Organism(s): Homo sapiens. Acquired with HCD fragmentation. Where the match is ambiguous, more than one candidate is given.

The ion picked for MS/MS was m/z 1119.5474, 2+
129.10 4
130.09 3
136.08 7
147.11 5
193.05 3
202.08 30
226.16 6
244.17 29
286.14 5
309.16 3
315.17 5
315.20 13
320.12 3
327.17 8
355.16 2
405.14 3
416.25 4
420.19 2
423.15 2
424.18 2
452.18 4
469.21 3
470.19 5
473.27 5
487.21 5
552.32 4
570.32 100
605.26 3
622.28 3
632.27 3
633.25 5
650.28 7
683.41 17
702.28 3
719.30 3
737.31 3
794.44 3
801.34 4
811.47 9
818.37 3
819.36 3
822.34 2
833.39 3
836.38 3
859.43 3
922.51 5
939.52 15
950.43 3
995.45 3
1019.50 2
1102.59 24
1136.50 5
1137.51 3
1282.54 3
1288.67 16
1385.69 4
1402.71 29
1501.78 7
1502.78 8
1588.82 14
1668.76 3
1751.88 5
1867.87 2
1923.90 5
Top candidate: SNIGN[Deamidated]YNVSWYQQLPGTAPK [0.70] / anything else [0.30]
Observed mass: 2237.080 Da
Identified fragments:
129.10 4 y1-18
130.09 3 y1-17
136.08 7 imm(Y)
147.11 5 y1
193.05 3 ?
202.08 30 b2
226.16 6 y2-18
244.17 29 y2
286.14 5 int. IGN[Deamidated]
309.16 3 ?
315.17 5 b3
315.20 13 y3
320.12 3 ?
327.17 8 int. PGTA
355.16 2 b4-17
405.14 3 ?
416.25 4 y4
420.19 2 int. YQQ
423.15 2 ?
424.18 2 ?
452.18 4 ?
469.21 3 b5-18
470.19 5 b5-17
473.27 5 y5
487.21 5 b5
552.32 4 y6-18
570.32 100 y6
605.26 3 ?
622.28 3 a6
632.27 3 b6-18
633.25 5 b6-17
650.28 7 b6
683.41 17 y7
702.28 3 ?
719.30 3 ?
737.31 3 ?
794.44 3 y8-17
801.34 4 ?
811.47 9 y8
818.37 3 ?
819.36 3 ?
822.34 2 ?
833.39 3 ?
836.38 3 ?
859.43 3 ?
922.51 5 y9-17
939.52 15 y9
950.43 3 b9
995.45 3 ?
1019.50 2 ?
1102.59 24 y10
1136.50 5 b10
1137.51 3 ?
1282.54 3 b11-17
1288.67 16 y11
1385.69 4 ?
1402.71 29 ?
1501.78 7 ?
1502.78 8 ?
1588.82 14 y14
1668.76 3 b14
1751.88 5 y15
1867.87 2 ?
1923.90 5 b17